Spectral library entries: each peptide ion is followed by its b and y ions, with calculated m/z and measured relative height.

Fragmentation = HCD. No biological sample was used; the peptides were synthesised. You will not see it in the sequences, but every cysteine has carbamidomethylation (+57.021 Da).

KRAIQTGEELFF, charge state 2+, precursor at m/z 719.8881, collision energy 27
166.086 [12] = y1, 285.203 [2] = b2,
313.155 [50] = y2, 356.240 [1] = b3,
426.239 [3] = y3, 442.751 [8] = b8++,
469.325 [8] = b4, 507.272 [60] = b9++,
563.814 [100] = b10++, 597.383 [14] = b5,
637.349 [84] = b11++, 698.431 [6] = b6,
755.452 [3] = b7, 842.393 [1] = y7,
884.495 [11] = b8, 1013.537 [33] = b9,
1126.621 [53] = b10, 1273.690 [7] = b11,
1310.674 [1] = y11

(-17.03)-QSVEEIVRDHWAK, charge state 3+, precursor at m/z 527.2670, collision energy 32
147.113 [12] = y1, 199.071 [8] = b2,
218.150 [17] = y2, 271.148 [3] = y4++,
298.140 [8] = b3, 404.229 [12] = y3,
406.712 [7] = y6++, 427.182 [5] = b4,
456.246 [14] = y7++, 512.788 [29] = y8++,
541.288 [11] = y4, 556.225 [3] = b5,
577.309 [56] = y9++, 641.831 [100] = y10++,
656.315 [2] = y5, 691.365 [12] = y11++,
717.344 [1] = b12++, 734.881 [1] = y12++,
812.416 [1] = y6, 911.485 [2] = y7,
1039.505 [1] = b9

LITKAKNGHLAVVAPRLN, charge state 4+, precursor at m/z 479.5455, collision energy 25
133.061 [3] = y1, 227.175 [8] = b2,
250.153 [18] = y4++, 285.672 [7] = y5++,
328.223 [1] = b3, 335.206 [2] = y6++,
359.557 [2] = b10+++, 383.236 [8] = b11+++,
402.246 [3] = y3, 416.259 [8] = b12+++,
449.282 [3] = b13+++, 472.961 [2] = b14+++,
499.299 [100] = y4, 538.832 [4] = b10++,
563.669 [20] = y16+++, 570.336 [38] = y5,
574.351 [36] = b11++, 601.363 [10] = y17+++,
623.885 [98] = b12++, 669.404 [16] = y6,
673.419 [46] = b13++, 708.938 [4] = b14++,
730.428 [2] = y14++, 768.473 [5] = y7,
839.510 [2] = y8

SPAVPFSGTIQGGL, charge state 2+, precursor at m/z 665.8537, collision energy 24
132.102 [35] = y1, 185.092 [3] = b2,
189.123 [25] = y2, 246.145 [48] = y3,
256.129 [53] = b3, 355.198 [94] = b4,
374.203 [37] = y4, 487.287 [5] = y5,
599.319 [11] = b6, 645.357 [4] = y7,
686.351 [6] = b7, 732.389 [13] = y8,
743.372 [3] = b8, 844.420 [19] = b9,
957.504 [33] = b10, 976.510 [100] = y10,
1085.563 [56] = b11, 1142.584 [10] = b12,
1199.605 [19] = b13